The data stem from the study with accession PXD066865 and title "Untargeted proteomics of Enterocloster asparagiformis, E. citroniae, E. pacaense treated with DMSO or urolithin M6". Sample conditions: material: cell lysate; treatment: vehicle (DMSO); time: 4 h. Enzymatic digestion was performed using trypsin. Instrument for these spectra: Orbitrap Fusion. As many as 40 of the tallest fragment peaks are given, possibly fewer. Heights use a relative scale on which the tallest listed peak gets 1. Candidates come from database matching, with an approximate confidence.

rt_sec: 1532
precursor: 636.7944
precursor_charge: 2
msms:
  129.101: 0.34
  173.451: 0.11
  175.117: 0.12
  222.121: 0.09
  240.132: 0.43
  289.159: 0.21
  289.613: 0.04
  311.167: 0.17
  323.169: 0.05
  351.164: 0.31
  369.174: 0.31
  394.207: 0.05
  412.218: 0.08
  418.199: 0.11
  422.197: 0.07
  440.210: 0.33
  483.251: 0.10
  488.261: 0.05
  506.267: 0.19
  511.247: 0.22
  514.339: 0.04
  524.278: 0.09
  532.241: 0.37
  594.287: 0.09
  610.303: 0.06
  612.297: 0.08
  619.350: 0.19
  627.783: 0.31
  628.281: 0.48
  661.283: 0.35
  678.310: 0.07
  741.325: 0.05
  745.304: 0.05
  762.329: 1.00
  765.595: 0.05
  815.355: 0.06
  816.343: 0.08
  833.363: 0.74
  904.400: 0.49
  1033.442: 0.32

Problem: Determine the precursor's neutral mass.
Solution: 1271.574 Da, where the mass equals 2 times (m/z − 1.00728).

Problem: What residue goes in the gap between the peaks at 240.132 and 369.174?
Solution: The gap equals 129.042 and corresponds to glutamate (E), which has a residue mass of 129.043.

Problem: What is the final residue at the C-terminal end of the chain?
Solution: The residue is arginine (R).

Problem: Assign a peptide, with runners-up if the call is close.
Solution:
1) [Gln->pyro-Glu]-QKEAATENENR	very high, 99%

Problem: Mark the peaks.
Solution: 175.117 -> y1, 289.159 -> y2, 418.199 -> y3, 532.241 -> y4, 661.283 -> y5, 762.329 -> y6, 833.363 -> y7, 904.400 -> y8, 1033.442 -> y9, 240.132 -> b2, 369.174 -> b3, 440.210 -> b4, 511.247 -> b5, 612.297 -> b6, 745.304 -> y6-NH3, 815.355 -> y7-H2O, 816.343 -> y7-NH3, 222.121 -> b2-H2O, 351.164 -> b3-H2O, 422.197 -> b4-H2O, 594.287 -> b6-H2O, 412.218 -> a4, 483.251 -> a5, 627.783 -> precursor-H2O^2, 628.281 -> precursor-NH3^2

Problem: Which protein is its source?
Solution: Trigger factor (tig, A0A3E2VFI7, Enterocloster citroniae), residues 280 to 290; the same sequence is also encoded elsewhere (other genes: 2).

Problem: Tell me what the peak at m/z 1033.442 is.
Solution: m/z 1033.442 is assigned as y9, that is, the last 9 residues (EAATENENR), charge 1+.